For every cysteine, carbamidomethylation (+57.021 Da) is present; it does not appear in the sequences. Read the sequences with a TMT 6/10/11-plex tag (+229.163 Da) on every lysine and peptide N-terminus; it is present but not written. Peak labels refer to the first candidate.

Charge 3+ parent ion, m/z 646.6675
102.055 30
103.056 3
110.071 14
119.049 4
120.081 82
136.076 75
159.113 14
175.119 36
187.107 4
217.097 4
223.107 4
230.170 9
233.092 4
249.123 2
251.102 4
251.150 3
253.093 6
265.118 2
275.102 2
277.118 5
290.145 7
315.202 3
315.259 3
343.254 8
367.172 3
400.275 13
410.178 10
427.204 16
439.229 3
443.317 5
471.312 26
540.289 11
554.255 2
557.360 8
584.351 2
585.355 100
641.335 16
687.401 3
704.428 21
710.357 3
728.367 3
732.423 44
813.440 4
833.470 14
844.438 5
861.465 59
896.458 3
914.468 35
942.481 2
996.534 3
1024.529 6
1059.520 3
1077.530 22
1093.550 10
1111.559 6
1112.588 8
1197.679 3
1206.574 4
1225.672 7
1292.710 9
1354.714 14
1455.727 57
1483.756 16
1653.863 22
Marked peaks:
E immonium 102.055
H immonium 110.071
F immonium 120.081
Y immonium 136.076
int SV-CO 159.113
y_1 175.119
int SV 187.107
int YS-CO 223.107
intact tag 230.170
int YS-H2O 233.092
int FE-CO 249.123
int YS 251.102
int LH 251.150
int HD 253.093
int FE 277.118
y_2 290.145
a_1 315.259
b_1 343.254
b_2 400.275
y_3-NH3 410.178
y_3 427.204
int STLH 439.229
a_3 443.317
b_3 471.312
y_4 540.289
a_4 557.360
b_4 585.355
y_5 641.335
a_5 704.428
y_6-H2O 710.357
y_6 728.367
b_5 732.423
a_6 833.470
b_6-NH3 844.438
b_6 861.465
y_8-H2O 896.458
y_8 914.468
a_7 996.534
b_7 1024.529
y_9-H2O 1059.520
y_9 1077.530
b_8-H2O 1093.550
b_8 1111.559
y_10 1206.574
Suggested sequence: LGANFEYSVSTLHDR 0.99
Formula: C83[13C]4H133N22[15N]O27 | Monoisotopic mass: 1936.9846 Da | Mass error: -2.0 ppm | Bonds covered: 14 of 14 | Measured neutral mass: 1936.981 Da | Order not fixed by the main ion series: none

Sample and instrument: Source species: Staphylococcus aureus. The sample: tmt mix: ticagrelor doses and temperatures (2D thermal proteome profiling). The sample was digested using trypsin. The instrument was Q Exactive.